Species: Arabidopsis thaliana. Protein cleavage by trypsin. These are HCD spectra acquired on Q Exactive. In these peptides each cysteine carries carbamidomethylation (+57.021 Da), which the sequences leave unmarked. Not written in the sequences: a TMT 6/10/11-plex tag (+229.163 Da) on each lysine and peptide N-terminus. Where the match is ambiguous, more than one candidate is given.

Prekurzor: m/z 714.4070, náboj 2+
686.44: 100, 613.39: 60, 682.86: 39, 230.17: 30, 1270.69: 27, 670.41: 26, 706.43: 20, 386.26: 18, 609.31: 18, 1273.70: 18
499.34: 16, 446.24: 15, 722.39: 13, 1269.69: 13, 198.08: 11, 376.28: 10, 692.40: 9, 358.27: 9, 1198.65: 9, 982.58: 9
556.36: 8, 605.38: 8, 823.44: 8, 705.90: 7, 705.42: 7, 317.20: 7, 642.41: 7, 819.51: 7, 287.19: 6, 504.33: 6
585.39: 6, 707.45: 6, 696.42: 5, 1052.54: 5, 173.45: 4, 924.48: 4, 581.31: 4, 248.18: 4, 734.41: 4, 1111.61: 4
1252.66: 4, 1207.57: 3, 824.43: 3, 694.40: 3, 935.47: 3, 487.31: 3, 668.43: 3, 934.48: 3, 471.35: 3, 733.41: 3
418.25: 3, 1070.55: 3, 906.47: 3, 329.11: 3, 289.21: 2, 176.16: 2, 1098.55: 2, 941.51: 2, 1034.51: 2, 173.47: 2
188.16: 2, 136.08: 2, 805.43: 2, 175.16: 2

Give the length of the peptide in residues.
8 residues.

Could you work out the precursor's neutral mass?
1426.799 Da, obtained as 2 × (m/z − 1.00728).

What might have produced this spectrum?
SEYITTQK
How sure: 0.99

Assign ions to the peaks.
{"136.08": "Y immonium", "230.17": "tag ion", "289.21": "a1", "317.20": "b1", "358.27": "y1-H2O", "376.28": "y1", "418.25": "a2", "446.24": "b2", "487.31": "y2-NH3", "504.33": "y2", "581.31": "a3", "605.38": "y3", "609.31": "b3", "694.40": "a4", "705.90": "prec-NH3^2", "706.43": "y4", "722.39": "b4", "805.43": "b5-H2O", "819.51": "y5", "823.44": "b5", "906.47": "b6-H2O", "924.48": "b6", "982.58": "y6", "1052.54": "b7", "1111.61": "y7"}